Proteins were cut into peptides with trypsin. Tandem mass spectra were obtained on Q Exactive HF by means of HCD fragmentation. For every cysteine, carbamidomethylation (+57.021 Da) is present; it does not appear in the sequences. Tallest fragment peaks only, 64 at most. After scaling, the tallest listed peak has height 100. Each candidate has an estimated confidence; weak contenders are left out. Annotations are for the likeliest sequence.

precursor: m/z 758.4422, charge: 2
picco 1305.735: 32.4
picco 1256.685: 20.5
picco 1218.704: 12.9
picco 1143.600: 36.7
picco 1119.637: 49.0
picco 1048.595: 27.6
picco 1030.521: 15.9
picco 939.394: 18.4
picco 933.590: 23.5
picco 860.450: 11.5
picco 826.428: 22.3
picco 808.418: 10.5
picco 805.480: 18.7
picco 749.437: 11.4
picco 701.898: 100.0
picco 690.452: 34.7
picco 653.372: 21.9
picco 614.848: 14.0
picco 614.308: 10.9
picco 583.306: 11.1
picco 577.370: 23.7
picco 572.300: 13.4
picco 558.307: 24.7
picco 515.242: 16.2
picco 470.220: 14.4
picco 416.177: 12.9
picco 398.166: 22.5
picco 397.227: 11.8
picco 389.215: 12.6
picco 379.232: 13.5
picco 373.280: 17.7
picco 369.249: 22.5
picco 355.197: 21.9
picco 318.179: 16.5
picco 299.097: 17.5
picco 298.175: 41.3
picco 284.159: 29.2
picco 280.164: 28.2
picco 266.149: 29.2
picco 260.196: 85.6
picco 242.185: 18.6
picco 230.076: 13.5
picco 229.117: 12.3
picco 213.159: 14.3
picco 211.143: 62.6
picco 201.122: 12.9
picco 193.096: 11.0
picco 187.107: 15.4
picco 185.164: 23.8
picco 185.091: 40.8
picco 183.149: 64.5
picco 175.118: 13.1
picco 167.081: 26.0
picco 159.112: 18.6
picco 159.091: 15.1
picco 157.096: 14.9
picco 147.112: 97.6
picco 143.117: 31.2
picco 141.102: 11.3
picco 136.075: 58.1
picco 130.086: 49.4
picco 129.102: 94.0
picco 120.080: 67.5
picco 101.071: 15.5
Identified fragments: 701.898 is y13++, 147.112 is y1, 129.102 is y1-H2O, 260.196 is y2, 120.080 is imm(F), 183.149 is a2, 211.143 is b2, 130.086 is y1-NH3, 1119.637 is y10, 298.175 is b3, 185.091 is int PS, 1143.600 is b11, 690.452 is y6, 1305.735 is y12, 266.149 is int PSV-H2O, 284.159 is int PSV, 280.164 is b3-H2O, 1048.595 is y9, 167.081 is int PS-H2O, 577.370 is y5, 826.428 is b8, 653.372 is y12++, 355.197 is int PSVA, 1256.685 is b12, 805.480 is y7, 159.112 is int SV-CO, 242.185 is y2-H2O, 373.280 is y3, 318.179 is int IGF, 187.107 is int SV, 157.096 is int PS-CO, 470.220 is int PSVAD, 379.232 is b4-H2O, 572.300 is b11++, 201.122 is int DI-CO, 1218.704 is y11, 229.117 is int DI, 749.437 is precursor-H2O++, 583.306 is b6, 808.418 is b8-H2O
Ranking:
1) LPSVADKDIGFILK [0.99]
Theoretical neutral mass: 1514.8708 Da; Precursor error: -0.6 ppm; Bond coverage: 12 of 13; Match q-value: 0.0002; Precursor neutral mass: 1514.870 Da; Stretches of unproven order: G10-F11